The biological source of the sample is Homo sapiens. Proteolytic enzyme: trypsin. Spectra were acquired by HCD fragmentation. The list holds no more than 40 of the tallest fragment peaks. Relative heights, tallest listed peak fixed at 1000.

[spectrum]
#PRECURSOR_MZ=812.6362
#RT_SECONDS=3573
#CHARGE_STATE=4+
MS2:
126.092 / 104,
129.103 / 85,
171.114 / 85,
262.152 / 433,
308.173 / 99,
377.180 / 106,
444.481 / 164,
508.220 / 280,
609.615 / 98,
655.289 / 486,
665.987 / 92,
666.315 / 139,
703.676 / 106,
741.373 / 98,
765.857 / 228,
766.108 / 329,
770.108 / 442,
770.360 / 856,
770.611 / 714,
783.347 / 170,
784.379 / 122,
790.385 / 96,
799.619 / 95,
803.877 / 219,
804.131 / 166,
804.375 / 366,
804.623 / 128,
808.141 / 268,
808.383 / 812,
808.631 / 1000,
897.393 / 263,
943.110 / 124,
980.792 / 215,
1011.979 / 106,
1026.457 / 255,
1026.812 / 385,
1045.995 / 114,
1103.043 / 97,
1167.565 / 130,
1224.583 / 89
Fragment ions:
262.15 → y2
377.18 → y3
508.22 → y4
655.29 → y5
783.35 → y6
897.39 → y7
1011.98 → y16^2
980.79 → y24^3
770.11 → y25^4
171.11 → b1
308.17 → b2
665.99 → b16^3
703.68 → b17^3
741.37 → b18^3
784.38 → b19^3
1046.00 → b17-H2O^2
1103.04 → b18-NH3^2
1167.57 → b19-NH3^2
1224.58 → b20-NH3^2
808.14 → prec-H2O^4
808.38 → prec-NH3^4
666.32 → b16^3 iso1
770.36 → y25^4 iso1
770.61 → y25^4 iso2
808.63 → prec-NH3^4 iso1
Sequences that fit:
1. [+42.0106]-KHNLC[+57.0215]GESEKEQIREDILENQFMDSR (good, 90%)
Modified residues: acetylation on the N-terminus and carbamidomethylation on C5; Chemical formula: C134H215N41O49S2; Theoretical neutral mass: 3246.5034 Da; Precursor error: +3.8 ppm; Bond coverage: 12 of 25; Source protein: Glutathione S-transferase Mu 2 (GSTM2, P28161); Protein's organism: Homo sapiens; Order taken from the database: N3-K10, E11-D16, S25-R26